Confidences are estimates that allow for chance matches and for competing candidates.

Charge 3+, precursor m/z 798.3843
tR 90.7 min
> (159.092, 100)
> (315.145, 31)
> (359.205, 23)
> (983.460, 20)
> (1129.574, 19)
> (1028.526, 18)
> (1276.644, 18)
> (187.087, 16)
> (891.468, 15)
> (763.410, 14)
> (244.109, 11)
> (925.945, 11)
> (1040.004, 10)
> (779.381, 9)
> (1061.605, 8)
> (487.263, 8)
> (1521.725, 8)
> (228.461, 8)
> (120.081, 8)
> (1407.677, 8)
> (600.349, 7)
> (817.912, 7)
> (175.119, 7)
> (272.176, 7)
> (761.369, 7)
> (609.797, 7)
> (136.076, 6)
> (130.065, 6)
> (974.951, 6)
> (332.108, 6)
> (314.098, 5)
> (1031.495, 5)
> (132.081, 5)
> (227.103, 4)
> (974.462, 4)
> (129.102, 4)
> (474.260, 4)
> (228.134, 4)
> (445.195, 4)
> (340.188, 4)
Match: AGWLDSELNMFTHQYLQPSR [99%]
Modifications: none; Calculated monoisotopic mass: 2392.1270 Da; Order not shown by the fragments: A1-W3, S6-E7, P18-S19
Peak identities: 120.081 (Imm-F) | 136.076 (Imm-Y) | 159.092 (Imm-W) | 175.119 (y1) | 228.134 (internal-LN) | 244.109 (internal-GW) | 314.098 (internal-DSE-H2O) | 315.145 (b3) | 332.108 (internal-DSE) | 359.205 (y3) | 445.195 (internal-LDSE) | 487.263 (y4) | 600.349 (y5) | 761.369 (y12(2+)) | 763.410 (y6) | 817.912 (y13(2+)) | 891.468 (y7) | 925.945 (y15(2+)) | 974.462 (y16-H2O(2+)) | 974.951 (y16-NH3(2+)) | 983.460 (y16(2+)) | 1028.526 (y8) | 1031.495 (y17-NH3(2+)) | 1040.004 (y17(2+)) | 1129.574 (y9) | 1276.644 (y10) | 1407.677 (y11) | 1521.725 (y12)

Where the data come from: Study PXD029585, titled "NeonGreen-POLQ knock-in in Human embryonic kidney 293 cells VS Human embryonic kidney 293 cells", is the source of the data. Derived from Homo sapiens. Sample details: strain: HEK-293T; material: nuclear extract; extract: mNeonGreen-Trap immunoprecipitation. Digested with trypsin. Data were collected with HCD fragmentation on Orbitrap Exploris 480.